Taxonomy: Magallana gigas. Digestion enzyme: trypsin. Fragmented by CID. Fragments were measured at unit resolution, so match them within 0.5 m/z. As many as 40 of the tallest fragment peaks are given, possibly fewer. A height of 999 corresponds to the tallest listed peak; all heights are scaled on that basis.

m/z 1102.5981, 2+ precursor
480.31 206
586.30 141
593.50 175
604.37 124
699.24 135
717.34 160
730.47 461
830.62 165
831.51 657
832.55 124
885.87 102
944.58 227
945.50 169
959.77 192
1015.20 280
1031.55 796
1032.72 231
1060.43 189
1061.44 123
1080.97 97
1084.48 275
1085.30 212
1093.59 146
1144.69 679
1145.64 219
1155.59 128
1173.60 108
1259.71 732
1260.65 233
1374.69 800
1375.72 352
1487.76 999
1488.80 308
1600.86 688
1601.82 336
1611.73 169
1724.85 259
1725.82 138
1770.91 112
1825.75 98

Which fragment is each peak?
1487.76: y13
1374.69: y12
1031.55: y9
1259.71: y11
1600.86: y14
1144.69: y10
831.51: y7
730.47: y6
1375.72: y12 13C
1601.82: y14 13C
1488.80: y13 13C
1724.85: b16
1260.65: b12
1032.72: y9 13C
944.58: y8
1145.64: y10 13C
480.31: y4
959.77: y17++
1060.43: b10
593.50: y5
945.50: b9
1611.73: b15
830.62: b8
717.34: b7
1093.59: precursor-H2O++
586.30: b6-H2O
1725.82: b16 13C
699.24: b7-H2O
1155.59: b11-H2O
832.55: y7 13C
604.37: b6
1061.44: b10 13C
1770.91: y16
1173.60: b11
885.87: y16++

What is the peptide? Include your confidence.
1. ASQFGIILDDISLTHLTFGR - strong, 90%